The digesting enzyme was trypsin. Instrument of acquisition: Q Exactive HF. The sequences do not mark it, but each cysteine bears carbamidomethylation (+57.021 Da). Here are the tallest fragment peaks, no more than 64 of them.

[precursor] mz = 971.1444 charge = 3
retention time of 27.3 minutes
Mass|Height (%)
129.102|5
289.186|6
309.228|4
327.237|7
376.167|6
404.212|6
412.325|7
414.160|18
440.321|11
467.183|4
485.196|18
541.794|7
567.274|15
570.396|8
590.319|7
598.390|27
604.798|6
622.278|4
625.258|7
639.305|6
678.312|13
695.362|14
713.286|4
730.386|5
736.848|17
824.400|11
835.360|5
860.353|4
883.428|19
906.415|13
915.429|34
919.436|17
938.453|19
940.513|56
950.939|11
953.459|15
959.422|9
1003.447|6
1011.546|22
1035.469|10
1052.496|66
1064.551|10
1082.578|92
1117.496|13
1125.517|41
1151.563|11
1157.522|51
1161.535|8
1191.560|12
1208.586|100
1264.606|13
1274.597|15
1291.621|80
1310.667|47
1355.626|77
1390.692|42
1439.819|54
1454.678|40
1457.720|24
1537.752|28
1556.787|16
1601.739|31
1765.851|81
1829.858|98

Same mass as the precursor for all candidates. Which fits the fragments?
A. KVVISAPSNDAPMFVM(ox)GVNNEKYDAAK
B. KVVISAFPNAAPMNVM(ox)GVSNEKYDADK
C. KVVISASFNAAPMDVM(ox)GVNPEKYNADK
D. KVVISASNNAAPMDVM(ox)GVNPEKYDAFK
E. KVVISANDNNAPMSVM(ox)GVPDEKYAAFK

Answer: A (KVVISAPSNDAPMFVM(ox)GVNNEKYDAAK). Count the b and y ions that match: 28 for A, 5 for B, 5 for C, 4 for D and 4 for E.

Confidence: 0.99
Peak labels: 129.102 = y1-H2O; 289.186 = y3; 309.228 = b3-H2O; 327.237 = b3; 376.167 = PMF internal; 404.212 = y4; 412.325 = a4; 414.160 = PSND internal; 440.321 = b4; 485.196 = PSNDA internal; 541.794 = b11++; 567.274 = y5; 570.396 = a6; 590.319 = b12++; 598.390 = b6; 604.798 = y11++; 678.312 = y12++; 695.362 = y6; 824.400 = y7; 883.428 = y16-CH4SO++; 906.415 = y16-H2O++; 915.429 = y16++; 938.453 = y8; 950.939 = y17++; 1011.546 = b10; 1035.469 = y9-NH3; 1052.496 = y9; 1082.578 = b11; 1125.517 = y21-CH4SO++; 1151.563 = y10; 1157.522 = y21++; 1191.560 = y11-NH3; 1208.586 = y11; 1291.621 = y12-CH4SO; 1310.667 = b13; 1355.626 = y12; 1390.692 = y13-CH4SO; 1454.678 = y13; 1457.720 = b14; 1537.752 = y14-CH4SO; 1556.787 = b15; 1601.739 = y14; 1765.851 = y16-CH4SO; 1829.858 = y16